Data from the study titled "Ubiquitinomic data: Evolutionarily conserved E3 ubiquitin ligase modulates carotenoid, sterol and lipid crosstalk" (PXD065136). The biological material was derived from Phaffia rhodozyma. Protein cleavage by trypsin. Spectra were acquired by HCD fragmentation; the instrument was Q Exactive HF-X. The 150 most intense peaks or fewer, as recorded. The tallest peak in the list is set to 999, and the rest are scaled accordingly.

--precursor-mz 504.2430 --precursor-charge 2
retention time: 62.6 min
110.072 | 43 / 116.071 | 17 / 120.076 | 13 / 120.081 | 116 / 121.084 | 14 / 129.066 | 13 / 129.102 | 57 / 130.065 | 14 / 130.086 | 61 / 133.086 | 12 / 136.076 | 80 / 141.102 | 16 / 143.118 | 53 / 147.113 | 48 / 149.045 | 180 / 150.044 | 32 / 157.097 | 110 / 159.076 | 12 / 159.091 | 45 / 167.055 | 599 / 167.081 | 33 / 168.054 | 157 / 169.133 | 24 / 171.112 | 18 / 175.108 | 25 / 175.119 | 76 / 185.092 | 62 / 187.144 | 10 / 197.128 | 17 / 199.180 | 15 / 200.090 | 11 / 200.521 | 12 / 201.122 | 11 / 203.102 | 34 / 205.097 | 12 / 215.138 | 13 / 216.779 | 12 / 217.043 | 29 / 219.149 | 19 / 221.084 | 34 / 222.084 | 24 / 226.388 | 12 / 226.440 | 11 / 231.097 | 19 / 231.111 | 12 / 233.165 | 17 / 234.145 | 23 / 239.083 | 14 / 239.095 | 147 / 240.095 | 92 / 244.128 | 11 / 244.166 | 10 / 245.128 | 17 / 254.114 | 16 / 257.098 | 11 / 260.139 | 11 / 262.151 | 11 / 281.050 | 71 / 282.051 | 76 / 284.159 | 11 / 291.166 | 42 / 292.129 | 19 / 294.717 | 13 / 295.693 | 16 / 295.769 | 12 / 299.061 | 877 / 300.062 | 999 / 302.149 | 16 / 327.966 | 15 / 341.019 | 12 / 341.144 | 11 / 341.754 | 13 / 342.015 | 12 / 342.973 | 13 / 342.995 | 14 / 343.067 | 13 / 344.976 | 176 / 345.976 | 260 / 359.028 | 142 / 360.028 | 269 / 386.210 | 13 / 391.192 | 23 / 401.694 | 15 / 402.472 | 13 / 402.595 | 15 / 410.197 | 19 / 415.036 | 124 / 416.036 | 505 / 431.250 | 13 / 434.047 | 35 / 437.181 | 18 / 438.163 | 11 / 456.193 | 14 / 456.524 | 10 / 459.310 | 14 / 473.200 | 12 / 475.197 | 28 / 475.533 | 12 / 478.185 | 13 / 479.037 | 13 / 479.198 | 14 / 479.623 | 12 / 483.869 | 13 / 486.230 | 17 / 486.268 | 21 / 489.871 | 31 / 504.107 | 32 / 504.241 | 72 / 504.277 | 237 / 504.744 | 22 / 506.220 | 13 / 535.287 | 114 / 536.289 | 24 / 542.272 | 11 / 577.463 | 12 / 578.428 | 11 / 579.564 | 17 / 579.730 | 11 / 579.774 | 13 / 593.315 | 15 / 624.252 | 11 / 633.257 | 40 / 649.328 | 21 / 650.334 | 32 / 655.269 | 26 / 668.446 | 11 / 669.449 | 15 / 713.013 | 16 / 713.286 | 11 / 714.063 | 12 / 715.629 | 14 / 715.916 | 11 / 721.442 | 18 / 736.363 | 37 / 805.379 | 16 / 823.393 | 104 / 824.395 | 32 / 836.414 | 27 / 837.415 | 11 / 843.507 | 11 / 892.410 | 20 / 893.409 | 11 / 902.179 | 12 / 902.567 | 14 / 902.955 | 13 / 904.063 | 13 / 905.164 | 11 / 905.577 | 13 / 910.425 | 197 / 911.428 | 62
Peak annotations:
147.11	y1 +K
234.15	y2 +S
291.17	y3 +G
535.29	y5 +PF
649.33	y6 +N
736.36	y7 +S
823.39	y8 +S
910.43	y9 +S
185.09	b2 +PS
473.20	b5 +SSN
129.10	y1-H2O
130.09	y1-NH3
805.38	y8-H2O
892.41	y9-H2O
167.08	b2-H2O
254.11	b3-H2O
341.14	b4-H2O
157.10	a2
244.13	a3
504.24	p^2
120.08	F immonium
121.08	F immonium iso1
504.74	p^2 iso1
536.29	y5 iso1
824.40	y8 iso1
893.41	y9-H2O iso1
911.43	y9 iso1
First choice: PSSSNPFGSK (fairly confident, 90%)
Modified residues: none
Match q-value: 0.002
Source protein: mitochondrial processing peptidase (A0A0F7SIP6)
Precursor neutral mass: 1006.471 Da
Termini: one end was not made by the enzyme
Order not fixed by the main ion series: P6-F7